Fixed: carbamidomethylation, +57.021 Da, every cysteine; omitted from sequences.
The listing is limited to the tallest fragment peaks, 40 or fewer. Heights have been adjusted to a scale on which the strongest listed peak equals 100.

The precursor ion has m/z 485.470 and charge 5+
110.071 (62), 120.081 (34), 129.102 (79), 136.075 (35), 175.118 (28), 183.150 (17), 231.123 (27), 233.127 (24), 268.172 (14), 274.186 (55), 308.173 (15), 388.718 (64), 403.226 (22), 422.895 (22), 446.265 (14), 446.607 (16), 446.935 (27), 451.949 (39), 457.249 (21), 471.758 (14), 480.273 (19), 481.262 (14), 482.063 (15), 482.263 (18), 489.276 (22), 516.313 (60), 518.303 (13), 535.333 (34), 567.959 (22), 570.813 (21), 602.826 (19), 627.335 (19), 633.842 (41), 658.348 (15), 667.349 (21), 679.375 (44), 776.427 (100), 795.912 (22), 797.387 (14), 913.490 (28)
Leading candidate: KVIGHVAQGSLEYKHPYLEVR, 99%
PTMs: none; Chemical formula: C111H175N31O30; Bonds covered: 12 of 20
Peak labels: 776.43: y6; 388.72: y6++; 110.07: H immonium; 516.31: y4; 274.19: y2; 679.38: y5; 136.08: Y immonium; 535.33: b5; 175.12: y1; 913.49: y7; 795.91: y13++; 489.28: b10++; 403.23: y3; 457.25: y7++; 667.35: y10++; 602.83: y9++; 480.27: b10-H2O++; 482.26: p-NH3^5 isotope; 658.35: y10-H2O++; 308.17: internal IGH; 482.06: p-NH3^5; 268.17: b5++; 518.30: b5-NH3

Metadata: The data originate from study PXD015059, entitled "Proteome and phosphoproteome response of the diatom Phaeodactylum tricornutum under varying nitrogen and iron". Conditions of this sample: organism: Phaeodactylum tricornutum; material: cells. Peptides were generated by digestion with trypsin. Instrument = LTQ Orbitrap Velos.